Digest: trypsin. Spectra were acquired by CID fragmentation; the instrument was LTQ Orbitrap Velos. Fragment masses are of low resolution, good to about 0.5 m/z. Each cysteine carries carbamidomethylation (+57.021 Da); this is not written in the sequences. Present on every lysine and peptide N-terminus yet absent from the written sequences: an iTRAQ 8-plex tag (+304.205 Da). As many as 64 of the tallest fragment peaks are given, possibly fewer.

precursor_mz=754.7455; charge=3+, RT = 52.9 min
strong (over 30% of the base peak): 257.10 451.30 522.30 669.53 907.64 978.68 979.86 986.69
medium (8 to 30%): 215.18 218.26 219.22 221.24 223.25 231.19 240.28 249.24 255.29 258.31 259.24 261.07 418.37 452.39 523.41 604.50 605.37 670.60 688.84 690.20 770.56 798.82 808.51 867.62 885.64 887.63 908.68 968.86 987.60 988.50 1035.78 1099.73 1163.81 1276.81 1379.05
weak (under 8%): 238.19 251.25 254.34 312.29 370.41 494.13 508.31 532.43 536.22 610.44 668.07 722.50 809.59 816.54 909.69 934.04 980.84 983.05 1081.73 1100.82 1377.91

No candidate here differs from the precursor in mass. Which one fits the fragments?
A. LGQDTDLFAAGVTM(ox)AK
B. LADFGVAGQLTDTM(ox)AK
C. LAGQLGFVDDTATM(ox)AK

Final answer: B, LADFGVAGQLTDTM(ox)AK. A count of matched b and y ions gives 7 for A, 18 for B and 6 for C.

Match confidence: firm
Peaks accounted for: [(451.30, "y1"), (522.30, "y2"), (669.53, "y3"), (770.56, "y4"), (885.64, "y5"), (986.69, "y6"), (494.13, "y6(2+)"), (1099.73, "y7"), (887.63, "y14(2+)"), (418.37, "b1"), (604.50, "b3"), (808.51, "b5"), (907.64, "b6"), (978.68, "b7"), (1035.78, "b8"), (1163.81, "b9"), (1276.81, "b10"), (1377.91, "b11"), (867.62, "y5-H2O"), (1081.73, "y7-H2O"), (452.39, "y1+i"), (523.41, "y2+i"), (670.60, "y3+i"), (809.59, "b5+i"), (908.68, "b6+i"), (1100.82, "y7+i")]